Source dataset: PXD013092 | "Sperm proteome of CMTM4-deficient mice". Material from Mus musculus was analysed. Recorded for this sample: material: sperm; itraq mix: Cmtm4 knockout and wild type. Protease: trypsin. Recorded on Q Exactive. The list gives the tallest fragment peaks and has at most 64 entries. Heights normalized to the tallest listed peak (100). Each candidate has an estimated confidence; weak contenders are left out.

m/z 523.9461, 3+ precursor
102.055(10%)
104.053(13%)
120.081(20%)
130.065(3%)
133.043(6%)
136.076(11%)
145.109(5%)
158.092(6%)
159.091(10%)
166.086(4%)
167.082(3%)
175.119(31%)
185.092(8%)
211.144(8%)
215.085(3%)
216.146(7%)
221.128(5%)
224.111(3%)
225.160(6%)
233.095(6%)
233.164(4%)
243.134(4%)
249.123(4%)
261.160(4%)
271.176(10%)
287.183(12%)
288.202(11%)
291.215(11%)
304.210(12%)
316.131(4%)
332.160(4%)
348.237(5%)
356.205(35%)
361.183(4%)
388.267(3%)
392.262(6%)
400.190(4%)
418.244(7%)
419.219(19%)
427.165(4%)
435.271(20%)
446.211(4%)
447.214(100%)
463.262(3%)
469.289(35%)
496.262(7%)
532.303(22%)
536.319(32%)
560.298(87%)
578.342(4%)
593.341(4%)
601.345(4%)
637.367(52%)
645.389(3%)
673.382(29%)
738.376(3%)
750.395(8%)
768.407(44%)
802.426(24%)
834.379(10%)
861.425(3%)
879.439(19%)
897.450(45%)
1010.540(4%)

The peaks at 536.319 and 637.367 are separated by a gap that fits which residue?
A residue mass of 101.048, that of threonine (T), matches the observed gap of 101.048.

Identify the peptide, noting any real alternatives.
(itraq4)-AAC(cam)LLEMTTFLR (secure)

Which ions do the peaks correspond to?
| m/z | ion |
|---|---|
| 175.119 | y_1 |
| 288.202 | y_2 |
| 435.271 | y_3 |
| 536.319 | y_4 |
| 637.367 | y_5 |
| 768.407 | y_6 |
| 897.450 | y_7 |
| 1010.540 | y_8 |
| 216.146 | b_1 |
| 287.183 | b_2 |
| 447.214 | b_3 |
| 560.298 | b_4 |
| 673.382 | b_5 |
| 802.426 | b_6 |
| 158.092 | y_1-NH3 |
| 271.176 | y_2-NH3 |
| 418.244 | y_3-NH3 |
| 750.395 | y_6-H2O |
| 879.439 | y_7-H2O |
| 419.219 | a_3 |
| 532.303 | a_4 |
| 645.389 | a_5 |
| 215.085 | internal MT-H2O |
| 221.128 | internal TF-CO |
| 233.095 | internal MT |
| 233.164 | internal FL-CO |
| 243.134 | internal LE |
| 249.123 | internal TF |
| 261.160 | internal FL |
| 102.055 | imm. E |
| 104.053 | imm. M |
| 120.081 | imm. F |
| 133.043 | imm. C(cam) |
| 145.109 | intact tag |

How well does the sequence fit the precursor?
That is an error of -0.8 ppm, since the calculated m/z is 523.9465.

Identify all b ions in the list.
b1, b2, b3, b4, b5 and b6.